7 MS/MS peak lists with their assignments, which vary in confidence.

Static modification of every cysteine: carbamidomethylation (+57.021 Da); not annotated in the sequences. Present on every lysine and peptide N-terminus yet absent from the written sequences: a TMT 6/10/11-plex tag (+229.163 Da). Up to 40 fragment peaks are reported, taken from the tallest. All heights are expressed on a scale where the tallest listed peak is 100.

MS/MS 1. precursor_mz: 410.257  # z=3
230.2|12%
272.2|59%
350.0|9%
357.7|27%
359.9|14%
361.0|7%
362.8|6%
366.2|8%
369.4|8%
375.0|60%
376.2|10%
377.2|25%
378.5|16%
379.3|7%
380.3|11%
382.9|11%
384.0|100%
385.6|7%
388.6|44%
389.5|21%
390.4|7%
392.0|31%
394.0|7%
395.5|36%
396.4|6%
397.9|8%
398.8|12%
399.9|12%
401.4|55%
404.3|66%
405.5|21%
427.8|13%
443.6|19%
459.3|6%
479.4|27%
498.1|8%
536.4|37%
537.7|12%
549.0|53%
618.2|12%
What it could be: no peptide assigned

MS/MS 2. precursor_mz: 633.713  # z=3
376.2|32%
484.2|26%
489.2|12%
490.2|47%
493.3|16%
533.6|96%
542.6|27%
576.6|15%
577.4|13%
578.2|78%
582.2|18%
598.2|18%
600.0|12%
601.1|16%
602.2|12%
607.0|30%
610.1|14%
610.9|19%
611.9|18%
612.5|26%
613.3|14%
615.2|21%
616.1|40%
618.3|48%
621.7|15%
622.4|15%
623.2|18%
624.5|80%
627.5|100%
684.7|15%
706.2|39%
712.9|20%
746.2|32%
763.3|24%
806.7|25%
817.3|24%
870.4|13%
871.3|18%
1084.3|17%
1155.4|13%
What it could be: unknown

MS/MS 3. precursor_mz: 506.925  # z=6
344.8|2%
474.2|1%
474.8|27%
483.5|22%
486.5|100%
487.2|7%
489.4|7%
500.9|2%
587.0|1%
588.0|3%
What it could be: unassigned

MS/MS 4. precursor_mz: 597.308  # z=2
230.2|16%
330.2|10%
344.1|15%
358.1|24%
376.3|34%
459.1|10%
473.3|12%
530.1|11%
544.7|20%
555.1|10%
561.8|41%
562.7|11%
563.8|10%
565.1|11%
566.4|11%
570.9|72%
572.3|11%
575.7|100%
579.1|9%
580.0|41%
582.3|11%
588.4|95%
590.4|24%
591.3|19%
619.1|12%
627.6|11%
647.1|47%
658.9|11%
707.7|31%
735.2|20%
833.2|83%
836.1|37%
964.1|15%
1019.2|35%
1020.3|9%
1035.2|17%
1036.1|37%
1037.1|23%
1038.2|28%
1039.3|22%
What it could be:
#1 QTGMWWR (70%)
Peak annotations: 735.2 [y5], 836.1 [y6], 358.1 [b1], 459.1 [b2], 647.1 [b4], 833.2 [b5], 1019.2 [b6], 530.1 [y3-17], 330.2 [a1], 588.4 [precursor-18(2+)], 1020.3 [b6 iso1]

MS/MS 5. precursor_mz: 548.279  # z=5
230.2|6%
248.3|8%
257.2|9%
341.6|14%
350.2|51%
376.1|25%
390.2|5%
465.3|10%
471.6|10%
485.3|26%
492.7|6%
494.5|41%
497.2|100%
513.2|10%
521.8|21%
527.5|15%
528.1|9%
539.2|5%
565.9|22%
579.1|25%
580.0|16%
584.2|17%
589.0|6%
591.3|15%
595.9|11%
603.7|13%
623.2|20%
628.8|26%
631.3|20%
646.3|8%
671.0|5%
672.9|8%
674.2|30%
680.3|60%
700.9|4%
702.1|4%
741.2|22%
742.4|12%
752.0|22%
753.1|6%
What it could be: none found

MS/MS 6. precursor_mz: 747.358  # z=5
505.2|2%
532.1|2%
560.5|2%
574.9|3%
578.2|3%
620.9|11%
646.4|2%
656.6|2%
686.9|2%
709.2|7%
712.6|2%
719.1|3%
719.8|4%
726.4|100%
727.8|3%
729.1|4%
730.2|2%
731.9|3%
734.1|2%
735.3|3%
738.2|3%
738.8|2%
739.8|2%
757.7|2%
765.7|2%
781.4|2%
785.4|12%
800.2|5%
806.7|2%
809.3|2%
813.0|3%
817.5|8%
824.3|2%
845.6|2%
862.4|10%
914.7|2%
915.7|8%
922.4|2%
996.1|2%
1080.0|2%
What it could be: unidentified

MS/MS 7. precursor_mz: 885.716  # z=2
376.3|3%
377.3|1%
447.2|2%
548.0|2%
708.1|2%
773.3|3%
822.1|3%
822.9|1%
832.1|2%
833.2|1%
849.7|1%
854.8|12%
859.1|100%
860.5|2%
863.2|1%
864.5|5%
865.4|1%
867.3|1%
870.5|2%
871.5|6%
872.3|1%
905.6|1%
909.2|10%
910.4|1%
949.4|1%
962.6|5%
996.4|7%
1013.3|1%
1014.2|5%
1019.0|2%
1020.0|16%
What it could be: not identified

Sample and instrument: The sample was taken from Mus musculus. Proteins were cut into peptides with trypsin. Method used for fragmentation: CID. MS2 resolution: low (0.5 m/z tolerance).